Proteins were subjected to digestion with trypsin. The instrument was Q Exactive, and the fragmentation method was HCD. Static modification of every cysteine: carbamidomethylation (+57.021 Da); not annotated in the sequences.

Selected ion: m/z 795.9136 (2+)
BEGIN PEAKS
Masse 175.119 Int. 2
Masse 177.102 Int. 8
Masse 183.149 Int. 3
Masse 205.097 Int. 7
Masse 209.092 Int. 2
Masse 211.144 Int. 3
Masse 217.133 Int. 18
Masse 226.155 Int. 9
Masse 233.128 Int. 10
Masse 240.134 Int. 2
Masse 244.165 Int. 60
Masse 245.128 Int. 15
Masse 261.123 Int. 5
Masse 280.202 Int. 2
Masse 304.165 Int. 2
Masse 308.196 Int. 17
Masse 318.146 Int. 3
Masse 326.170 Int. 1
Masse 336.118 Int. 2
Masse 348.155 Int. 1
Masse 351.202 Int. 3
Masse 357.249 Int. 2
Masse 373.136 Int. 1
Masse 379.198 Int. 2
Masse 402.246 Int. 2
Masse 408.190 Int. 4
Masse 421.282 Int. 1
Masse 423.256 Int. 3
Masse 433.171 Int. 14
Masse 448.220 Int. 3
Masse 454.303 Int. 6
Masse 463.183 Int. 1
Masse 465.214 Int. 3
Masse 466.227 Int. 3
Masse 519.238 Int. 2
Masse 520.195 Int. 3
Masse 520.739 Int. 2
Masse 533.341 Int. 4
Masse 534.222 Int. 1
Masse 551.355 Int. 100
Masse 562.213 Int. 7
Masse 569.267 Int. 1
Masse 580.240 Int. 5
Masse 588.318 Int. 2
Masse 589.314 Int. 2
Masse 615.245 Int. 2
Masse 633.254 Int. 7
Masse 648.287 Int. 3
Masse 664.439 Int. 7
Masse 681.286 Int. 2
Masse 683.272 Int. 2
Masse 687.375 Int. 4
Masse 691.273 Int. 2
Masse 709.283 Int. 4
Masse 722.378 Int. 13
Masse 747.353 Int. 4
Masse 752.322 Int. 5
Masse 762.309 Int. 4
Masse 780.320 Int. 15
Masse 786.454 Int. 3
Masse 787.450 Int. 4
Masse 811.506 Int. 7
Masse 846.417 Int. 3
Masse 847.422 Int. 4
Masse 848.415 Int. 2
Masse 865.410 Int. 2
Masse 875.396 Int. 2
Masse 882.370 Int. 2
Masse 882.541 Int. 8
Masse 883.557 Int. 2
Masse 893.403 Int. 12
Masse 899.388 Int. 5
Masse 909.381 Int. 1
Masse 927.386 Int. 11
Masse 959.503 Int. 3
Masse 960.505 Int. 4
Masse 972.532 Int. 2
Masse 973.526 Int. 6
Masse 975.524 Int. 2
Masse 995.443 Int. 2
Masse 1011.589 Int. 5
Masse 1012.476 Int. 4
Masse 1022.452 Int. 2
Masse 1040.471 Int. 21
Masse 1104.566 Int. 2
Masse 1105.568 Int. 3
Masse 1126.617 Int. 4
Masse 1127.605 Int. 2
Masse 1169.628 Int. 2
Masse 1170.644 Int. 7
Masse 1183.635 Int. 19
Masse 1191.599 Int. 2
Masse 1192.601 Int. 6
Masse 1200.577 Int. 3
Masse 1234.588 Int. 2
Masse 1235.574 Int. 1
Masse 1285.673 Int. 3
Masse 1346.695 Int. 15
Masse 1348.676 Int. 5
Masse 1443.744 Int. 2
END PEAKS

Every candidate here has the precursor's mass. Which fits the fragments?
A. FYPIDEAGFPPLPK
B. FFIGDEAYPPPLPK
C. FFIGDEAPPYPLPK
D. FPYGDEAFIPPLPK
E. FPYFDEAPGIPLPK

Final answer: D, FPYGDEAFIPPLPK.

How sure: firm, 99%
Assignments: 551.355 (y5+), 244.165 (y2+), 1040.471 (b9+), 1183.635 (y11+), 217.133 (a2+), 308.196 (int. IPP), 245.128 (b2+), 1346.695 (y12+), 780.320 (b7+), 433.171 (int. PYGD), 722.378 (y13++), 927.386 (b8+), 233.128 (int. PY-CO), 226.155 (y2-H2O+), 882.541 (y8+), 811.506 (y7+), 633.254 (int. PYGDEA), 664.439 (y6+), 562.213 (int. PYGDE), 454.303 (y4+), 580.240 (b5+), 1011.589 (y9+), 261.123 (int. PY), 899.388 (a8+), 752.322 (a7+), 762.309 (b7-H2O+), 408.190 (b3+), 1012.476 (a9+), 1126.617 (y10+), 709.283 (b6+), 211.144 (int. IP), 183.149 (int. IP-CO), 465.214 (b4+), 318.146 (int. PYG), 1234.588 (b11+), 336.118 (int. YGD), 691.273 (b6-H2O+), 1022.452 (b9-H2O+), 357.249 (y3+), 681.286 (a6+), 1443.744 (y13+), 421.282 (int. IPPL), 463.183 (int. DEAF), 909.381 (b8-H2O+), 373.136 (int. GDEA), 348.155 (int. EAF)